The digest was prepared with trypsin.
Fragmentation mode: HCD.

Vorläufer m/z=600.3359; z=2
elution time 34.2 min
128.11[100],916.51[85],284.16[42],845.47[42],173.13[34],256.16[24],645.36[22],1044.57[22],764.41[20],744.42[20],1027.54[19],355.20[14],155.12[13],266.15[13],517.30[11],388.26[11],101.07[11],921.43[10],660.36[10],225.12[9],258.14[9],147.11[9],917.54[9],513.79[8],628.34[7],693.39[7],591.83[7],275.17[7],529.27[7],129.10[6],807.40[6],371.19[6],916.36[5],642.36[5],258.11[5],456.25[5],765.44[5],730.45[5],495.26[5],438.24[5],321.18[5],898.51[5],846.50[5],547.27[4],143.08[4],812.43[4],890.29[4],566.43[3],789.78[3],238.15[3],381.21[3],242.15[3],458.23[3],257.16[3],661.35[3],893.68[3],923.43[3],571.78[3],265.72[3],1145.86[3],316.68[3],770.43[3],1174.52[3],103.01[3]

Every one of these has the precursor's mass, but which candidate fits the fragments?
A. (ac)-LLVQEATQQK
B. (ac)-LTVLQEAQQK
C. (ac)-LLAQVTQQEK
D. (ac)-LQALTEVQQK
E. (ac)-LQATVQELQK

Candidate E.

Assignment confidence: confident, 99%
Peak identities: y(1) = 147.11 | y(2) = 275.17 | y(3) = 388.26 | y(4) = 517.30 | y(5) = 645.36 | y(6) = 744.42 | y(7) = 845.47 | y(8) = 916.51 | y(9) = 1044.57 | b(2) = 284.16 | b(3) = 355.20 | b(4) = 456.25 | y(1)-H2O = 129.10 | y(2)-H2O = 257.16 | y(2)-NH3 = 258.14 | y(9)-NH3 = 1027.54 | y(9)-H2O²⁺ = 513.79 | b(2)-H2O = 266.15 | b(4)-H2O = 438.24 | a(1) = 128.11 | a(2) = 256.16 | internal LQ = 242.15 | internal QE = 258.11 | internal QEL = 371.19 | imm Q = 101.07